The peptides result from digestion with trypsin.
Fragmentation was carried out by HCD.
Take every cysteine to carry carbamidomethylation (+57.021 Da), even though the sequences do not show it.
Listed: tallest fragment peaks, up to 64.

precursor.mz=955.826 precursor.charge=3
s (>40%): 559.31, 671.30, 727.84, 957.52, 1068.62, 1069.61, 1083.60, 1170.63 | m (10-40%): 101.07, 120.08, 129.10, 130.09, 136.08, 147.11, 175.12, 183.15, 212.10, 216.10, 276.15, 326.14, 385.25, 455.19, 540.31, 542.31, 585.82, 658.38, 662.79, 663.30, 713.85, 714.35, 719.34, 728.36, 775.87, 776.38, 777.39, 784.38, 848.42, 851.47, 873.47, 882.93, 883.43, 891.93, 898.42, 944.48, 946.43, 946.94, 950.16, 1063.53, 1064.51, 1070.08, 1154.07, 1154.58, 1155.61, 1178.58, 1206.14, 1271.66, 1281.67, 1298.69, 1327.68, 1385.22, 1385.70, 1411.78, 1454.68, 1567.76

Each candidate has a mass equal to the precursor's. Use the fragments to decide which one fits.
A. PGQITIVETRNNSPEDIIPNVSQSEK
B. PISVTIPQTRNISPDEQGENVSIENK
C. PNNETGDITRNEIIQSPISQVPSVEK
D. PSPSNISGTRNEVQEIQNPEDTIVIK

Option C. Matched fragment ions of the b and y series: 3 for A, 1 for B, 25 for C and 1 for D.

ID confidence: 0.99
Marked peaks:
147.11: y1
276.15: y2
559.31: y5
658.38: y6
873.47: y8
1083.60: y10
542.31: y10++
1170.63: y11
585.82: y11++
1298.69: y12
1411.78: y13
1155.61: y21++
1206.14: y22++
1327.68: y24++
212.10: b2
326.14: b3
455.19: b4
671.30: b12++
1454.68: b13
727.84: b13++
1567.76: b14
784.38: b14++
848.42: b15++
891.93: b16++
1154.07: b21++
129.10: y1-H2O
130.09: y1-NH3
1281.67: y12-NH3
662.79: b12-NH3++
719.34: b13-NH3++
775.87: b14-NH3++
882.93: b16-H2O++
883.43: b16-NH3++
216.10: int. QS
101.07: immonium Q
776.38: b14-NH3++ iso1
1154.58: b21++ iso1